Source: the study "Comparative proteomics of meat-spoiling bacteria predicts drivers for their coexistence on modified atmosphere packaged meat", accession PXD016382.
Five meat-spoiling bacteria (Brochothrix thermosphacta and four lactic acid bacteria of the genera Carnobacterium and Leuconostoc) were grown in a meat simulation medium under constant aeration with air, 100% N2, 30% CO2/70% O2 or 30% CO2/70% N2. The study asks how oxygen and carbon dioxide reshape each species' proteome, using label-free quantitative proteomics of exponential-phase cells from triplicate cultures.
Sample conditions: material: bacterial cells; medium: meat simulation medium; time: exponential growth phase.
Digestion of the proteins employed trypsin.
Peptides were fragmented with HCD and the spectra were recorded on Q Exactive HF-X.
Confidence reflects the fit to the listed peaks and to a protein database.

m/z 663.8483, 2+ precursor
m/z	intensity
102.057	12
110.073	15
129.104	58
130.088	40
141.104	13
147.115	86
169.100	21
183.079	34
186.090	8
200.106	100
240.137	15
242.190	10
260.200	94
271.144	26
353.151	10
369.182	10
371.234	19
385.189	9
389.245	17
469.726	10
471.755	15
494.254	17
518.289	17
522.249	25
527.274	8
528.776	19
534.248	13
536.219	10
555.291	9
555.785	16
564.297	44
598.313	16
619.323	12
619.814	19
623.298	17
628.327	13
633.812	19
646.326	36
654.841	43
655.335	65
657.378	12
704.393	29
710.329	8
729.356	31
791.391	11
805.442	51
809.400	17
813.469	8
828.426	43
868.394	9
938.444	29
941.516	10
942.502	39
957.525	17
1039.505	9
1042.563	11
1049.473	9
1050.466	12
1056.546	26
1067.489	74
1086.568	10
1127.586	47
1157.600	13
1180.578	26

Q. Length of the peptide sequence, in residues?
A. Length: 12 residues.

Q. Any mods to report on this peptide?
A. The answer is no.

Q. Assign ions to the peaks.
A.
| m/z | ion |
|---|---|
| 147.115 | y1 |
| 260.200 | y2 |
| 389.245 | y3 |
| 518.289 | y4 |
| 704.393 | y6 |
| 805.442 | y7 |
| 942.502 | y8 |
| 471.755 | y8²⁺ |
| 1056.546 | y9 |
| 528.776 | y9²⁺ |
| 1127.586 | y10 |
| 564.297 | y10²⁺ |
| 628.327 | y11²⁺ |
| 200.106 | b2 |
| 271.144 | b3 |
| 385.189 | b4 |
| 522.249 | b5 |
| 623.298 | b6 |
| 710.329 | b7 |
| 809.400 | b8 |
| 938.444 | b9 |
| 469.726 | b9²⁺ |
| 1067.489 | b10 |
| 534.248 | b10²⁺ |
| 1180.578 | b11 |
| 129.104 | y1-H2O |
| 130.088 | y1-NH3 |
| 242.190 | y2-H2O |
| 371.234 | y3-H2O |
| 555.291 | y10-H2O²⁺ |
| 555.785 | y10-NH3²⁺ |
| 619.323 | y11-H2O²⁺ |
| 619.814 | y11-NH3²⁺ |
| 183.079 | b2-NH3 |
| 791.391 | b8-H2O |
| 1049.473 | b10-H2O |
| 1050.466 | b10-NH3 |
| 494.254 | a5 |
| 654.841 | precursor-H2O²⁺ |
| 655.335 | precursor-NH3²⁺ |
| 186.090 | internal-AN |
| 102.057 | imm. E |
| 110.073 | imm. H |

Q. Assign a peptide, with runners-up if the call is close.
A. AQANHTSVEELK [firm, 99%]

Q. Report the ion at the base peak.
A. m/z: 200.106 | Ion: b2 | Description: the first 2 residues (AQ), charge 1+

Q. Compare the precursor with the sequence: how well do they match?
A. Compared with the calculated m/z (663.8360), the error amounts to +18.5 ppm.